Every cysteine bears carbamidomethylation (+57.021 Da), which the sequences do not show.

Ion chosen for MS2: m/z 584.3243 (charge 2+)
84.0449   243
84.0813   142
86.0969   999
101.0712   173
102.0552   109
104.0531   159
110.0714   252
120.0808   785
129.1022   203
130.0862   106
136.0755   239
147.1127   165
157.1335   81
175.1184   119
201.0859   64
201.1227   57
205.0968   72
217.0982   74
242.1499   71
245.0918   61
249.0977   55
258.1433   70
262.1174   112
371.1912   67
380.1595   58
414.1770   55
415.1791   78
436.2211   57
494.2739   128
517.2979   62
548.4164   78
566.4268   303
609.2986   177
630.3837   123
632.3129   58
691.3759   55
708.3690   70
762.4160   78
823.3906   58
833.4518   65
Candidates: {"FNYIIEQIK": "near certain"}
Share of listed intensity explained: 61%; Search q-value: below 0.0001; Observed mass: 1166.634 Da; Order not fixed by the main ion series: F1-N2, Y3-I4, E6-I8
Peak assignments: y1 (147.1127), y4 (517.2979), y5 (630.3837), b2 (262.1174), y1-H2O (129.1022), y1-NH3 (130.0862), b2-NH3 (245.0918), internal QI (242.1499), internal IEQ (371.1912), imm(E-H2O) (84.0449), imm(K-NH3) (84.0813), imm(L/I) (86.0969), imm(Q) (101.0712), imm(E) (102.0552), imm(F) (120.0808), imm(Y) (136.0755)

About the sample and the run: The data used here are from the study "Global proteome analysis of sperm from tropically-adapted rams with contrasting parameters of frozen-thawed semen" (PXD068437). Sample source (organism): Ovis aries. Sample details: strain: hair sheep. Cleavage enzyme: trypsin. The peptides were measured on Q Exactive Plus.